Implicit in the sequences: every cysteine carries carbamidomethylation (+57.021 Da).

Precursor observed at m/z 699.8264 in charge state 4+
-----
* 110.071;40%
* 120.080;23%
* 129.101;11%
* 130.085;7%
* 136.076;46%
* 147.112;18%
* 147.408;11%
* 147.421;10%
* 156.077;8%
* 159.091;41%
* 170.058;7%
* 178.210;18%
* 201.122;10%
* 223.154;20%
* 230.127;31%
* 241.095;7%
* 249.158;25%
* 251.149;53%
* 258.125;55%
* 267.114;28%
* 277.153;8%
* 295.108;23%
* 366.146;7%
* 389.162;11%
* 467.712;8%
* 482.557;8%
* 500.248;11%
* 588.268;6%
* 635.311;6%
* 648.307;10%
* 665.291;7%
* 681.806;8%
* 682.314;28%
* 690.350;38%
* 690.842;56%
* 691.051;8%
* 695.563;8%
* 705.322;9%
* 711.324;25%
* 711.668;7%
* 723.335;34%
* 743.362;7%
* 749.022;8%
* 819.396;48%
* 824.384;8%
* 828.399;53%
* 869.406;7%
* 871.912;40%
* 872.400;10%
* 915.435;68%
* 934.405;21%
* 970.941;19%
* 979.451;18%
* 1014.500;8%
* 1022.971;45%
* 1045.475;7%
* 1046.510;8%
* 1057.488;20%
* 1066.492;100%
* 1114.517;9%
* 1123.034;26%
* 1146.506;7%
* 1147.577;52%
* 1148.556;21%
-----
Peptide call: WAMYLSSQSSPIHSSTVDGNDTERK (99%)
Theoretical neutral mass: 2795.2821 Da; Explained intensity: 74%; Bonds covered: 13 of 24; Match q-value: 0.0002; Neutral mass: 2795.276 Da; Residues whose order the peaks leave open: W1-A2, P11-I12, H13-V17, G19-R24
Matched peaks: 110.071 is immonium H | 129.101 is y1-H2O | 130.085 is y1-NH3 | 136.076 is immonium Y | 147.112 is y1 | 159.091 is immonium W | 201.122 is internal LS | 223.154 is internal IH-CO | 230.127 is a2 | 249.158 is internal YL-CO | 251.149 is internal IH | 258.125 is b2 | 267.114 is internal MY-CO | 277.153 is internal YL | 295.108 is internal MY | 366.146 is internal AMY | 389.162 is b3 | 467.712 is y8 2+ | 482.557 is y13 3+ | 665.291 is b5 | 682.314 is y19 3+ | 695.563 is precursor-NH3 4+ | 711.324 is y20 3+ | 711.668 is y20 3+ 13C | 723.335 is y13 2+ | 749.022 is y21 3+ | 819.396 is y7 | 828.399 is y15 2+ | 871.912 is y16 2+ | 872.400 is y16 2+ 13C | 915.435 is y17 2+ | 934.405 is y8 | 970.941 is y18-NH3 2+ | 979.451 is y18 2+ | 1022.971 is y19 2+ | 1057.488 is y20-H2O 2+ | 1066.492 is y20 2+ | 1114.517 is y21-NH3 2+ | 1123.034 is y21 2+

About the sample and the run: Acquired on Orbitrap Fusion ETD with HCD. The sample consists of synthetic peptides.